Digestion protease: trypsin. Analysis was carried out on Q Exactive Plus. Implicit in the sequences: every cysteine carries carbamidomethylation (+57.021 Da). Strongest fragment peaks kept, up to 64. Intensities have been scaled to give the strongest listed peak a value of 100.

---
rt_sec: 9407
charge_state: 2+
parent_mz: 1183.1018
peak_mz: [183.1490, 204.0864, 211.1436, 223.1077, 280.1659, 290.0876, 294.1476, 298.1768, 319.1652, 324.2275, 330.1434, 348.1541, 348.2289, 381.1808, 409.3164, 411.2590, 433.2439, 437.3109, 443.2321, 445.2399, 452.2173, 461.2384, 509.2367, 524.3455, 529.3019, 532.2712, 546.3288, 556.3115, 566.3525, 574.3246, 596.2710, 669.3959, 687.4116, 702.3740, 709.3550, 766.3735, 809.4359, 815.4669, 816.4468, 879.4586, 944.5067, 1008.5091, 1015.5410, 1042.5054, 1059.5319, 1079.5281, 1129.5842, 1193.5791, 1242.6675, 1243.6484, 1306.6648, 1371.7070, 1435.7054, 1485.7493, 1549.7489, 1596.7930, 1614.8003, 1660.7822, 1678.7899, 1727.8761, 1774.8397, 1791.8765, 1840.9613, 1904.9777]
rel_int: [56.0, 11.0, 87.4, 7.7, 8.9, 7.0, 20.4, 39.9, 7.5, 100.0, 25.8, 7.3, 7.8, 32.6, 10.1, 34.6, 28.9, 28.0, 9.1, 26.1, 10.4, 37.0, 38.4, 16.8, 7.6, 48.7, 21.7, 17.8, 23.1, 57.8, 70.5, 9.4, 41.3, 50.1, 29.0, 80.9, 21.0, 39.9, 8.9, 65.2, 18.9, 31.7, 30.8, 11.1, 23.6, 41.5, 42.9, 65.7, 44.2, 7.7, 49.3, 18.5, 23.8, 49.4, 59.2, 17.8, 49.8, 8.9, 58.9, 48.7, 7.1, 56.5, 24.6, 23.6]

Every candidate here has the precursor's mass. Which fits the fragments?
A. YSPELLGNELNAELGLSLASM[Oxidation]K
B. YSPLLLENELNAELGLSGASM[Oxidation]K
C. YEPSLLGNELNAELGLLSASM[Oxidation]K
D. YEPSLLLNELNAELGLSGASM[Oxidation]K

Answer: B (YSPLLLENELNAELGLSGASM[Oxidation]K). For the b and y ions, the match counts are 4 for A, 23 for B, 3 for C and 16 for D.

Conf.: 0.99
Assigned peaks: internal-PL-CO 183.15, internal-PL 211.14, a(2) 223.11, internal-SPL-H2O 280.17, y(2) 294.15, internal-SPL 298.18, internal-PLL 324.23, b(3)-H2O 330.14, b(3) 348.15, y(3) 381.18, internal-SPLL 411.26, a(4) 433.24, internal-PLLL 437.31, b(4)-H2O 443.23, y(5)-CH4SO 445.24, y(4) 452.22, b(4) 461.24, y(5) 509.24, y(6)-CH4SO 532.27, a(5) 546.33, b(5)-H2O 556.31, internal-PLLLE 566.35, b(5) 574.32, y(6) 596.27, b(6)-H2O 669.40, b(6) 687.41, y(8)-CH4SO 702.37, y(7) 709.36, y(8) 766.37, b(7) 816.45, y(9) 879.46, y(10)-CH4SO 944.51, y(10) 1008.51, y(11)-CH4SO 1015.54, b(9)-NH3 1042.51, b(9) 1059.53, y(11) 1079.53, y(12)-CH4SO 1129.58, y(12) 1193.58, y(13)-CH4SO 1242.67, y(13) 1306.66, y(14)-CH4SO 1371.71, y(14) 1435.71, y(15)-CH4SO 1485.75, y(15) 1549.75, y(16)-CH4SO 1614.80, y(16)-H2O 1660.78, y(16) 1678.79, y(17)-CH4SO 1727.88, y(17)-NH3 1774.84, y(17) 1791.88, y(18)-CH4SO 1840.96, y(18) 1904.98